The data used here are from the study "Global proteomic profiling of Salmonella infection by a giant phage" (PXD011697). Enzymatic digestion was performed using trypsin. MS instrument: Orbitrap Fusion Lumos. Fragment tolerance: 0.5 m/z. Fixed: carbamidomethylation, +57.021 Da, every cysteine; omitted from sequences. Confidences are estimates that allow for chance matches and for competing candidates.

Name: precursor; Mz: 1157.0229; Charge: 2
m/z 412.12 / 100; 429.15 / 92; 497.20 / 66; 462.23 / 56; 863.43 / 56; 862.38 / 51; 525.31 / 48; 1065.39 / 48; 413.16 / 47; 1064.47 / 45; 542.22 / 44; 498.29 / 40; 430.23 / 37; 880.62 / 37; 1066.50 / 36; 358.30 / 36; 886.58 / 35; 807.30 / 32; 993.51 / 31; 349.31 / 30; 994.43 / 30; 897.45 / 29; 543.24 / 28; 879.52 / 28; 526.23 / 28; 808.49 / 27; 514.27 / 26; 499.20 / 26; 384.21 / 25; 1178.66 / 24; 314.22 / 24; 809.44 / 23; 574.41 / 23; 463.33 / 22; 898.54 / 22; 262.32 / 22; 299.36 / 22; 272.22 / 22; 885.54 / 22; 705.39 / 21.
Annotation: y2 +SR (262.32) | y3 +S (349.31) | y4 +L (462.23) | y8 (862.38) | y9 +M (993.51) | y10 +A (1064.47) | y17²⁺ (886.58) | b4 (358.30) | b5 +A (429.15) | b6 +I (542.22) | b7 +Y (705.39) | b5-NH3 (412.12) | b6-NH3 (525.31) | a6 (514.27) | b5 M+1 (430.23) | y4 M+1 (463.33)
Peptide candidates:
* N[+0.9840]GANAIYSGASEIAMGNNDLSSR | likely
* NGAN[+0.9840]AIYSGASEIAMGNNDLSSR | unlikely
The fragments leave the site open.
Precursor neutral mass: 2312.031 Da